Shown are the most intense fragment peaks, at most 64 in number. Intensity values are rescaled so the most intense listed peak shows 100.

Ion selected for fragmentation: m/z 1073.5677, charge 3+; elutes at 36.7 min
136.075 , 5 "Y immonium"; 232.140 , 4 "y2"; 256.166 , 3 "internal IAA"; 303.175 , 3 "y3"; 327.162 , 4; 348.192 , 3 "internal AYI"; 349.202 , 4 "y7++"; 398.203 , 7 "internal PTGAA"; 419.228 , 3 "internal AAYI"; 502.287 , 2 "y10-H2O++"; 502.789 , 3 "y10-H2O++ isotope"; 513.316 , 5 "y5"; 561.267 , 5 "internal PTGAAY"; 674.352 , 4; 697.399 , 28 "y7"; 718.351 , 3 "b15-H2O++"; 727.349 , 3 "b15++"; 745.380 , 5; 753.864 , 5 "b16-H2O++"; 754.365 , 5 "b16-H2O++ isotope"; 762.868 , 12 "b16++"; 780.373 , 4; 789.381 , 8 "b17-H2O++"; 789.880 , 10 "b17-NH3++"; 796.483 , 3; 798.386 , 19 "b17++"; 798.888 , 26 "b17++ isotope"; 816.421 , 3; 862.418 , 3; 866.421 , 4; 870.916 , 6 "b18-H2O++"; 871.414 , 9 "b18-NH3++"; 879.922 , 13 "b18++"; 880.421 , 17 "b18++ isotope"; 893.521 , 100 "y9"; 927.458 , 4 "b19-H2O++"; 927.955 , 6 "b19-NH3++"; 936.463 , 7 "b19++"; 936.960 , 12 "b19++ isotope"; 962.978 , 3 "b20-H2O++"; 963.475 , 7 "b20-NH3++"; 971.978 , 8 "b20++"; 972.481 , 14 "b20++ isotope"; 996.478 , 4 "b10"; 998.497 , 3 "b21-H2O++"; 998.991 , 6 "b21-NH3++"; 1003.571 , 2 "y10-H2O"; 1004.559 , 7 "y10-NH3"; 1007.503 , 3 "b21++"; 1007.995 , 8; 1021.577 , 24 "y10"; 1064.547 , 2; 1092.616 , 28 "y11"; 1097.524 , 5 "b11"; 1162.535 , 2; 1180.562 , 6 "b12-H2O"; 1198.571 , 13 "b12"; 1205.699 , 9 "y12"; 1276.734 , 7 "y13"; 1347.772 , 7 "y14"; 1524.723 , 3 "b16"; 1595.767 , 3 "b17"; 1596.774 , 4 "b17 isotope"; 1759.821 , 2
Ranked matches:
1. ATLNGTTHEATTPTGAAYIAALAQPVPSPLAGR	0.99
Mass error: +2.5 ppm
Share of listed intensity explained: 92%
Cleavages seen: 17 of 32
Protein match: Pyridinium-3,5-bisthiocarboxylic acid mononucleotide nickel insertion protein (larC, B2ULM9)
Taxon: Akkermansia muciniphila

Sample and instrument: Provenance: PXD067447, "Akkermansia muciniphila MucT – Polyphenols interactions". The sample comes from Akkermansia muciniphila ATCC BAA-835. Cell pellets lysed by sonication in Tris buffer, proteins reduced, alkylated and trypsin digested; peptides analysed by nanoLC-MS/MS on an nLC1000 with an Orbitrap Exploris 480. Proteins were digested with trypsin. MS2 spectra: HCD, acquired on Orbitrap Exploris 480.